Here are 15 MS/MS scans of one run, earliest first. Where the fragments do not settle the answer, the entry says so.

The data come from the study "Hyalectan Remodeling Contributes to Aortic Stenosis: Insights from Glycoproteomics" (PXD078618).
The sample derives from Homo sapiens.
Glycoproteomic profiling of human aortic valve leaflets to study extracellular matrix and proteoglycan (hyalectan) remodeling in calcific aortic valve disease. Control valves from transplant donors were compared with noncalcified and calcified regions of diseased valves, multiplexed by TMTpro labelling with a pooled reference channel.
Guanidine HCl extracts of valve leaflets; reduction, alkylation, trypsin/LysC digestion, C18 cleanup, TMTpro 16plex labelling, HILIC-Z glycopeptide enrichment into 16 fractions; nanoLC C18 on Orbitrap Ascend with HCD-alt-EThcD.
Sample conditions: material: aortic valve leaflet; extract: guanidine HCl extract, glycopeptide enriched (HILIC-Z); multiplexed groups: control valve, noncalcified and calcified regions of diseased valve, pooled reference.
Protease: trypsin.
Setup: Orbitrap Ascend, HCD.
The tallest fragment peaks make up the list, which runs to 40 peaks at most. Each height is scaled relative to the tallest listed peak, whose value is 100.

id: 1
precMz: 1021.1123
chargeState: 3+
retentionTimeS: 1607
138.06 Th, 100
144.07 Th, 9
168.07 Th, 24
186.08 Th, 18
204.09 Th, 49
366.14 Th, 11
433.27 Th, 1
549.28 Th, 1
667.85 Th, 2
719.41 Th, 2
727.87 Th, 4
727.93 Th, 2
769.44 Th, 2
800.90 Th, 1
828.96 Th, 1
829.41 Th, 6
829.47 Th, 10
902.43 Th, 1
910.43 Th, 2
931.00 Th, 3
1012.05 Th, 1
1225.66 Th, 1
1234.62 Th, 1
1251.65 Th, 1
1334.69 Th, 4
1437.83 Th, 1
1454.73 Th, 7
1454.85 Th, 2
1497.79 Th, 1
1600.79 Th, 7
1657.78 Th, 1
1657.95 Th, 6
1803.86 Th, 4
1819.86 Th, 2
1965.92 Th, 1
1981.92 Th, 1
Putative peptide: no reliable match

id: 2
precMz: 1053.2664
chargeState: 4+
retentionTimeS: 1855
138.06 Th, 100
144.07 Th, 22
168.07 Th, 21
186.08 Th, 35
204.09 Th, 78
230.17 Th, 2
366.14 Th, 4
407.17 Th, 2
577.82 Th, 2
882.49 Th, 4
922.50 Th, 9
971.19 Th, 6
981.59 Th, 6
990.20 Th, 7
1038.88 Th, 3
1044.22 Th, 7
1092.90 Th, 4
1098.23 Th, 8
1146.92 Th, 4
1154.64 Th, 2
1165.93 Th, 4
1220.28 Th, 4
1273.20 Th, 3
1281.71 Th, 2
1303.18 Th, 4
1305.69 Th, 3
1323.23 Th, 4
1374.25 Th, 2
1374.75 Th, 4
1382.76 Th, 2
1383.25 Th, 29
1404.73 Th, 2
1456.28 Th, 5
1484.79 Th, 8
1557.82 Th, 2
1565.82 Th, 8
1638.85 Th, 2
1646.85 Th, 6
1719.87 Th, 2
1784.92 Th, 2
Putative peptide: unknown

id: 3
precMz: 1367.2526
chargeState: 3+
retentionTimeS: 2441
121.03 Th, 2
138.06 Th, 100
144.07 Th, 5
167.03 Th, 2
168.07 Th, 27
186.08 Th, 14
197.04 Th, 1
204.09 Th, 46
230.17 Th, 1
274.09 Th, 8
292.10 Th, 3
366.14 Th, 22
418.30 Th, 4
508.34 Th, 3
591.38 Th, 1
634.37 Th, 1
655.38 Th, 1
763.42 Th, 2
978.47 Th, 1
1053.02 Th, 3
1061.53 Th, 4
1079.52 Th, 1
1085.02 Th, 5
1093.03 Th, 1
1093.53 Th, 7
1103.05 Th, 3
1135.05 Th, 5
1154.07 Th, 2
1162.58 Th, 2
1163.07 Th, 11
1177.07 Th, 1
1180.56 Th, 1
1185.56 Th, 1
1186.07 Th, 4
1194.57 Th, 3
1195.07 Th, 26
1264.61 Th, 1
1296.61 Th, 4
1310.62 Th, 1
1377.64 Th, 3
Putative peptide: [TMTpro]-ISEEN[Glycan:HexNAc4Hex5NeuAc1]ETTC[Carbamidomethyl]YM[Oxidation]GK[TMTpro], 0.90
Molecular formula: C152[13C]14H269N23[15N]4O86S2; Bond coverage: 8 of 12; Taxon: Homo sapiens
Peak labels: y_2 (508.34); y_3 (655.38); y_5 (978.47); y_6 (1079.52); y_7 (1180.56); b_1 (418.30); b_3 (634.37); b_4 (763.42); y_3-CH4SO (591.38); oxonium HexNAc fragment (138.06); oxonium HexNAc fragment (144.07); oxonium HexNAc-2H2O (168.07); oxonium HexNAc-H2O (186.08); oxonium HexNAc (204.09); oxonium NeuAc-H2O (274.09); oxonium NeuAc (292.10); oxonium HexHexNAc (366.14); Y0++ (1093.53); Y1++ (1195.07); Y2++ (1296.61); Y3++ (1377.64)

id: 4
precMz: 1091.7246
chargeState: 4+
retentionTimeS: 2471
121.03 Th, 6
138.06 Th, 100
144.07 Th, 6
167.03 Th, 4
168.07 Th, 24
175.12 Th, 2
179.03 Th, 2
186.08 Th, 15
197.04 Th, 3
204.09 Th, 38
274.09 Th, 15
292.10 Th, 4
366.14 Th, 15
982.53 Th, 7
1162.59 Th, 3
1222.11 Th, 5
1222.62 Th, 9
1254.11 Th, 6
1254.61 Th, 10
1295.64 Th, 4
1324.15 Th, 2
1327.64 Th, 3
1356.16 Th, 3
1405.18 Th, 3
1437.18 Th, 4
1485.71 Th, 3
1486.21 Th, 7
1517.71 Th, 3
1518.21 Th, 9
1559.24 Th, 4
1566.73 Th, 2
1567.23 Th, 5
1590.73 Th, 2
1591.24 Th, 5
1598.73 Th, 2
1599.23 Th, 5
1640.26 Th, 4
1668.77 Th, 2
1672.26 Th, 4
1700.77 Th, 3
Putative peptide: no peptide assigned

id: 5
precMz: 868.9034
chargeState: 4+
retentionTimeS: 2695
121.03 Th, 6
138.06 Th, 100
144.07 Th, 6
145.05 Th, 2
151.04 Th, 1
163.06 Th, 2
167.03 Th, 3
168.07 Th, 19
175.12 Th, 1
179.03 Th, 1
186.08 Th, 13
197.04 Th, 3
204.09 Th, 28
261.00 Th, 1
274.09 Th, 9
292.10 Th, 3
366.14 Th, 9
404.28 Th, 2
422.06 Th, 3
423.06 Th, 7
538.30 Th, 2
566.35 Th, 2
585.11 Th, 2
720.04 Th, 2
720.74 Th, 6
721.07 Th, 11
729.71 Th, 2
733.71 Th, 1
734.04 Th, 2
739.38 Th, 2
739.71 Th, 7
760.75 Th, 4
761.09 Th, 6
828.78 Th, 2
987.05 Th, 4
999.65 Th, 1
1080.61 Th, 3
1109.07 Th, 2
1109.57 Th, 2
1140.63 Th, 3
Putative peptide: no reliable match

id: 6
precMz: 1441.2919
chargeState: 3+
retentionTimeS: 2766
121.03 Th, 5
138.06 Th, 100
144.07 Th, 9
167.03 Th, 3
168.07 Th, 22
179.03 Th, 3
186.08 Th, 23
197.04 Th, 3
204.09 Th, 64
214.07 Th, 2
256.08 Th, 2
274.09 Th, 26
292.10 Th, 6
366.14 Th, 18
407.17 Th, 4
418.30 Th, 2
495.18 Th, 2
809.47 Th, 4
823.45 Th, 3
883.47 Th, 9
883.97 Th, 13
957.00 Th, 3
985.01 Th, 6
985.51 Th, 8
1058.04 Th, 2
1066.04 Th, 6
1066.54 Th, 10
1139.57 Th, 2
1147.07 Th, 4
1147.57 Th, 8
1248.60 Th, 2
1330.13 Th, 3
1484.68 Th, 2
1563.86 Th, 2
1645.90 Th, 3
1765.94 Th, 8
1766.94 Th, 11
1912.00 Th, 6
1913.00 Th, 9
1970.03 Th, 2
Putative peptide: [TMTpro]-LYLDHNN[Glycan:HexNAc6Hex5Fuc1NeuAc2]LTR at M+2, 0.90
Molecular formula: C169[13C]7H284N26[15N]2O95; Bond coverage: 2 of 9; Taxon: Homo sapiens
Peak labels: b_1 (418.30); b_4 (809.47); oxonium HexNAc fragment (138.06); oxonium HexNAc fragment (144.07); oxonium HexNAc-2H2O (168.07); oxonium HexNAc-H2O (186.08); oxonium HexNAc (204.09); oxonium NeuAc-H2O (274.09); oxonium NeuAc (292.10); oxonium HexHexNAc (366.14); Y1++ (883.47); Y2++ (985.01); Y2+Fuc++ (1058.04); Y3++ (1066.04); Y4++ (1147.07); Y1 (1765.94); Y1+Fuc (1912.00); Y1++ M+1 (883.97); Y2++ M+1 (985.51); Y3++ M+1 (1066.54); Y4++ M+1 (1147.57); Y1 M+1 (1766.94); Y1+Fuc M+1 (1913.00)

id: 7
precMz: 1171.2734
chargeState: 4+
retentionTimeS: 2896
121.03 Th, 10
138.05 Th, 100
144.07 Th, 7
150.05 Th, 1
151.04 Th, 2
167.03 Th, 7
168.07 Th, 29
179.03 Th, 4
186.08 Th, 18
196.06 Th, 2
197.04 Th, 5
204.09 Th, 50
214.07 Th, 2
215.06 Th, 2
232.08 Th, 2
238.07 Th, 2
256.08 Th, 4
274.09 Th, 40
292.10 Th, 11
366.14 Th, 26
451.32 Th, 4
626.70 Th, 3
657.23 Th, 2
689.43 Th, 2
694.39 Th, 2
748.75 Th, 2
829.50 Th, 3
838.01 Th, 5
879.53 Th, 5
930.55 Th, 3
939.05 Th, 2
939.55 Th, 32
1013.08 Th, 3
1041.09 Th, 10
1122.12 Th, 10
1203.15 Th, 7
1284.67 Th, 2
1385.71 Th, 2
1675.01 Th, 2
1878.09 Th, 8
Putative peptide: [TMTpro]-QVIQN[Glycan:HexNAc5Hex6Fuc1NeuAc3]VTHK[TMTpro], 0.90
Molecular formula: C177[13C]14H315N25[15N]4O103; Bond coverage: 2 of 8; Taxon: Homo sapiens
Peak labels: y_1 (451.32); y_3 (689.43); oxonium HexNAc fragment (138.05); oxonium HexNAc fragment (144.07); oxonium HexNAc-2H2O (168.07); oxonium HexNAc-H2O (186.08); oxonium HexNAc (204.09); oxonium NeuAc-H2O (274.09); oxonium NeuAc (292.10); oxonium HexHexNAc (366.14); Y1+++ (626.70); oxonium HexHexNAcNeuAc (657.23); Y2+++ (694.39); Y0++ (838.01); Y1++ (939.55); Y2++ (1041.09); Y3++ (1122.12); Y4++ (1203.15); Y0 (1675.01); Y1 (1878.09)

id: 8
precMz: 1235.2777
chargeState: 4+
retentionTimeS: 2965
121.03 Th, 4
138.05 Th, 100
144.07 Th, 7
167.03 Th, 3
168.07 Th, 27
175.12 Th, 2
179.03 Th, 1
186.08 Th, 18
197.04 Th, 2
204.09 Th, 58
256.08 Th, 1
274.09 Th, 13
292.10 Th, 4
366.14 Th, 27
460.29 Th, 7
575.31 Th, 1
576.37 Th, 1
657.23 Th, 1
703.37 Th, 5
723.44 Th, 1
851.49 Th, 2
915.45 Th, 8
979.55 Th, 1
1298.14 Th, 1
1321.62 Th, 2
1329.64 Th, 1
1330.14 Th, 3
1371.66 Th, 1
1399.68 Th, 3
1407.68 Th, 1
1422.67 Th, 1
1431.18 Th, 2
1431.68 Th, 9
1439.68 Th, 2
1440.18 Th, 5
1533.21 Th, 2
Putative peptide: [TMTpro]-GLTFQQN[Glycan:HexNAc5Hex6NeuAc1]ASSM[Oxidation]C[Carbamidomethyl]VPDQDTAIR, 0.90
Molecular formula: C191[13C]7H322N36[15N]2O102S2; Bond coverage: 9 of 20
Peak labels: y_1 (175.12); y_4 (460.29); y_5 (575.31); y_6 (703.37); y_8 (915.45); b_3 (576.37); b_4 (723.44); b_5 (851.49); b_6 (979.55); oxonium HexNAc fragment (138.05); oxonium HexNAc fragment (144.07); oxonium HexNAc-2H2O (168.07); oxonium HexNAc-H2O (186.08); oxonium HexNAc (204.09); oxonium NeuAc-H2O (274.09); oxonium NeuAc (292.10); oxonium HexHexNAc (366.14); oxonium HexHexNAcNeuAc (657.23); Y0++ (1330.14); Y1++ (1431.68); Y2++ (1533.21)

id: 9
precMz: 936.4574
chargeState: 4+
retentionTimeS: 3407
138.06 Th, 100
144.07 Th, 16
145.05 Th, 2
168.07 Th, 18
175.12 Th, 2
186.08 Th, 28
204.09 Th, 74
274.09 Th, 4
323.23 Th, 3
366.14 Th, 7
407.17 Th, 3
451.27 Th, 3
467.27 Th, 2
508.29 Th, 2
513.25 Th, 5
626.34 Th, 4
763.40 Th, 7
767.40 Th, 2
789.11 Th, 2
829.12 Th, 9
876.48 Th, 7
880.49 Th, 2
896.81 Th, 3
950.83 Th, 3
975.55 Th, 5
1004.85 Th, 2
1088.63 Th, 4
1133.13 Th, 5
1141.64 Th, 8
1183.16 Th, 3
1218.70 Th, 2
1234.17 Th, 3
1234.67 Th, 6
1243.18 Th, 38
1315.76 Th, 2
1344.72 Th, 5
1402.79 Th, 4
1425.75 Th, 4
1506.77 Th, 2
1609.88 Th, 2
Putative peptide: [TMTpro]-NSFN[Glycan:HexNAc4Hex4]ISNLLVLHLSHNR, 0.90
Molecular formula: C151[13C]7H257N33[15N]2O68; Bond coverage: 10 of 16; Taxon: Homo sapiens
Peak labels: y_1 (175.12); y_4 (513.25); y_5 (626.34); y_6 (763.40); y_7 (876.48); y_8 (975.55); y_9 (1088.63); y_11 (1315.76); y_12 (1402.79); b_4 (767.40); b_5 (880.49); oxonium HexNAc fragment (138.06); oxonium HexNAc fragment (144.07); oxonium HexNAc-2H2O (168.07); oxonium HexNAc-H2O (186.08); oxonium HexNAc (204.09); oxonium HexHexNAc (366.14); Y1+++ (829.12); Y2+++ (896.81); Y3+++ (950.83); Y4+++ (1004.85); Y0++ (1141.64); Y1++ (1243.18); Y2++ (1344.72); Y3++ (1425.75); Y4++ (1506.77)

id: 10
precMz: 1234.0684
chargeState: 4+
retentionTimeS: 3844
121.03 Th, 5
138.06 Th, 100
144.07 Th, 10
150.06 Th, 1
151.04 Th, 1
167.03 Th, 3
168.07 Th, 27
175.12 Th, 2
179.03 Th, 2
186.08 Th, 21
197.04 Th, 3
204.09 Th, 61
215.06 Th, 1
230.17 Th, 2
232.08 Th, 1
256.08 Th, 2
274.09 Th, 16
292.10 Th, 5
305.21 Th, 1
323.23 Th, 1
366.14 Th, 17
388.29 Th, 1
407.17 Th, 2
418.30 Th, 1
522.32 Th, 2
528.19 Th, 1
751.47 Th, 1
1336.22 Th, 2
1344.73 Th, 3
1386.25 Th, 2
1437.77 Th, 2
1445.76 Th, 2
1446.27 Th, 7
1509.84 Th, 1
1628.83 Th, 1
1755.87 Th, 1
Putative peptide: unidentified

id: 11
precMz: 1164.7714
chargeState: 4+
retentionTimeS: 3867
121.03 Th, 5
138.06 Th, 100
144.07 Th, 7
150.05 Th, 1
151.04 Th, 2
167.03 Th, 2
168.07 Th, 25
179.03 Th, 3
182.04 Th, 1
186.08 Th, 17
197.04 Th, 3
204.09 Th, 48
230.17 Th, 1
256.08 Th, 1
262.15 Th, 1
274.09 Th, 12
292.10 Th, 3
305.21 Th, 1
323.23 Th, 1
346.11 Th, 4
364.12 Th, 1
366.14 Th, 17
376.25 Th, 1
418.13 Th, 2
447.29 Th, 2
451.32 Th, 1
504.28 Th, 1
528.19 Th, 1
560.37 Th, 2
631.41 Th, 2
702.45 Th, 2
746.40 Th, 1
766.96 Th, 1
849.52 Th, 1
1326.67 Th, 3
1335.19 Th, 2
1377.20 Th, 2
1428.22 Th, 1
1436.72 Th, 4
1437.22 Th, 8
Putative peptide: [TMTpro]-AALAAFNAQNNGSNFQLEEISR, glycosylated (about 1986 Da of glycan, composition uncertain), taking the precursor as the M+1 isotope peak, 0.90
Peak labels: y_2 (262.15); y_4 (504.28); y_6 (746.40); b_1 (376.25); b_2 (447.29); b_3 (560.37); b_4 (631.41); b_5 (702.45); b_6 (849.52); oxonium HexNAc fragment (138.06); oxonium HexNAc fragment (144.07); oxonium HexNAc-2H2O (168.07); oxonium HexNAc-H2O (186.08); oxonium HexNAc (204.09); oxonium NeuAc-H2O (274.09); oxonium NeuAc (292.10); oxonium HexHexNAc (366.14); oxonium Hex2HexNAc (528.19); Y0++ (1335.19); Y1++ (1436.72); whole tag (305.21); Y1++ M+1 (1437.22)

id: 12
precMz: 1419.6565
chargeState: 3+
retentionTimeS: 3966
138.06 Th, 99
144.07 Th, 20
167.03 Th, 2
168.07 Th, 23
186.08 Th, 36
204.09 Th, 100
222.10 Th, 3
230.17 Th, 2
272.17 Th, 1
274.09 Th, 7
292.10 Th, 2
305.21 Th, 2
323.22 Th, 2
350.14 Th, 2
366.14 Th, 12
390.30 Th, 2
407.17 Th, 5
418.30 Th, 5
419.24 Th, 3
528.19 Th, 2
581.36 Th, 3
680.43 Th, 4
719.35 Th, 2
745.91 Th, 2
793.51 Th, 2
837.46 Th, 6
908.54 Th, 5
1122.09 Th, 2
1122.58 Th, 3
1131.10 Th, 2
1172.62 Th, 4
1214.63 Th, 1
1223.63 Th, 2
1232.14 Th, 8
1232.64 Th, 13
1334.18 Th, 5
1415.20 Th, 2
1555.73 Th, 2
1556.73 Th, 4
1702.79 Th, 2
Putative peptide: not identified

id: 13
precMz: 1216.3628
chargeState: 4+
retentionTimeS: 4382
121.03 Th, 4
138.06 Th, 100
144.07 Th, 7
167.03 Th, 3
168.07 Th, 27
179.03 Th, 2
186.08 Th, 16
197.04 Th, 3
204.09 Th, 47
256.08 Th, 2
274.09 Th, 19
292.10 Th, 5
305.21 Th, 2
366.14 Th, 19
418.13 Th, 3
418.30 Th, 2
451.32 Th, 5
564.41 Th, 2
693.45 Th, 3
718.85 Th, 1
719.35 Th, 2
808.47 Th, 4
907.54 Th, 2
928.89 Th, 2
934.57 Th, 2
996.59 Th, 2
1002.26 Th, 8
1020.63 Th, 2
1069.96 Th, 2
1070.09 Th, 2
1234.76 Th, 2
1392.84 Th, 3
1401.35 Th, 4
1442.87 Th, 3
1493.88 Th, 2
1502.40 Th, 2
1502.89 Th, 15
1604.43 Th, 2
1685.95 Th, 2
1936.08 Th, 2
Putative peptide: unknown

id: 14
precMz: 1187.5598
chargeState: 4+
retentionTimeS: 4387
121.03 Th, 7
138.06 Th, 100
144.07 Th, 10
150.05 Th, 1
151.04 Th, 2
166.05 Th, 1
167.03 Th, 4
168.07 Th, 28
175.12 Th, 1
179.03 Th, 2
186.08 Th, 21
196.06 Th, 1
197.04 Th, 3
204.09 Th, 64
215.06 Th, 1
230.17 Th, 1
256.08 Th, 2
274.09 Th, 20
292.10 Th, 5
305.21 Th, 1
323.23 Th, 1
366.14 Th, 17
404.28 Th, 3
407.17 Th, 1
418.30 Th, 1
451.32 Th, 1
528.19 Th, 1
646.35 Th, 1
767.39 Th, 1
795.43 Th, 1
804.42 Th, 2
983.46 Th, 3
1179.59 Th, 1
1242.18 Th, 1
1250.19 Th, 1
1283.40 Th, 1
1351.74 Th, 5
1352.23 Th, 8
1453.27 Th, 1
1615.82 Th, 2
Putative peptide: not identified

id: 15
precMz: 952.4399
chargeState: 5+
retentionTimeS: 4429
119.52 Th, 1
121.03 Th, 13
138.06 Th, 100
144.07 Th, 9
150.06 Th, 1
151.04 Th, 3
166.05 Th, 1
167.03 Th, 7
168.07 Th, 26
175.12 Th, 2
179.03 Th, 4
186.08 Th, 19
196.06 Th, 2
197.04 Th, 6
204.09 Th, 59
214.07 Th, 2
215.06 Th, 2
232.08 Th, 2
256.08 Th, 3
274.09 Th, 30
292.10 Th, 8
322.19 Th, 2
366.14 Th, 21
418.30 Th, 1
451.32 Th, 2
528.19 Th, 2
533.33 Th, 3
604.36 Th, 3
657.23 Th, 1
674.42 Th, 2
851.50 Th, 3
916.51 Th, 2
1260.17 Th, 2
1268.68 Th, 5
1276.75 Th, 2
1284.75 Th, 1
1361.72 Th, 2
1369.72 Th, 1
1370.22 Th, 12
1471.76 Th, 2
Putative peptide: [TMTpro]-LDAPTNLQFVNETDSTVLVR carrying about 2222 Da of N-glycan of unsettled composition, 0.90
Peak labels: y_1 (175.12); y_6 (674.42); b_1 (418.30); b_2 (533.33); b_3 (604.36); b_6 (916.51); y_12-H2O (1361.72); oxonium HexNAc fragment (138.06); oxonium HexNAc fragment (144.07); oxonium HexNAc-2H2O (168.07); oxonium HexNAc-H2O (186.08); oxonium HexNAc (204.09); oxonium NeuAc-H2O (274.09); oxonium NeuAc (292.10); oxonium HexHexNAc (366.14); oxonium Hex2HexNAc (528.19); oxonium HexHexNAcNeuAc (657.23); Y0++ (1268.68); Y1++ (1370.22); Y2++ (1471.76)